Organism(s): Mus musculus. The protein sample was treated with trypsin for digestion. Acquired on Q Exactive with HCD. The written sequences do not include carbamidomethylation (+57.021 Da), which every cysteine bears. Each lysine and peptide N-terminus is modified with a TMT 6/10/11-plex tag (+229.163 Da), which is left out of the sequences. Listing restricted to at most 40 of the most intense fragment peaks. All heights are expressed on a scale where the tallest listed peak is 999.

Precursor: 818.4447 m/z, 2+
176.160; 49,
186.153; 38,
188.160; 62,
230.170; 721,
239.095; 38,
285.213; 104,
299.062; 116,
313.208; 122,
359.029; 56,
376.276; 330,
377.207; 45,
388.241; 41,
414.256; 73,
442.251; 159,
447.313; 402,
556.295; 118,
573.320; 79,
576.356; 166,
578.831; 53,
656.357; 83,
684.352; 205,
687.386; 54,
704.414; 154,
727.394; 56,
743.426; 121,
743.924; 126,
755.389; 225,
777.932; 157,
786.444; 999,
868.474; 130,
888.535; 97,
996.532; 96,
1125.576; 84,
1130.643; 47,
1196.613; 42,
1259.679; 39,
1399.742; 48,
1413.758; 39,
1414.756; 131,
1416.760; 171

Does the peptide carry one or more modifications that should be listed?
Yes: oxidation on M1.

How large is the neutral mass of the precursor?
It comes to 1634.875 Da, via (m/z − 1.00728) × 2.

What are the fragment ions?
376.276 [y1 +K] | 447.313 [y2 +A] | 576.356 [y3 +E] | 704.414 [y4 +Q] | 888.535 [y6 +AL] | 1130.643 [y8 +NQ] | 1259.679 [y9 +E] | 377.207 [b1 +M[+15.9949]] | 687.386 [y4-NH3] | 442.251 [b2-CH4SO] | 556.295 [b3-CH4SO] | 684.352 [b4-CH4SO] | 755.389 [b5-CH4SO] | 868.474 [b6-CH4SO] | 996.532 [b7-CH4SO] | 1125.576 [b8-CH4SO] | 1196.613 [b9-CH4SO] | 786.444 [precursor-CH4SO²⁺] | 230.170 [whole tag]

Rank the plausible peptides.
M[+15.9949]ENQALQEAK, 99%

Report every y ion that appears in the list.
y1, y2, y3, y4, y6, y8 and y9.

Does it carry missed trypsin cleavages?
Missed sites: 0.

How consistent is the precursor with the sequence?
We calculate m/z 818.4425, so the error is +2.7 ppm.

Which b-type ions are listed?
b1.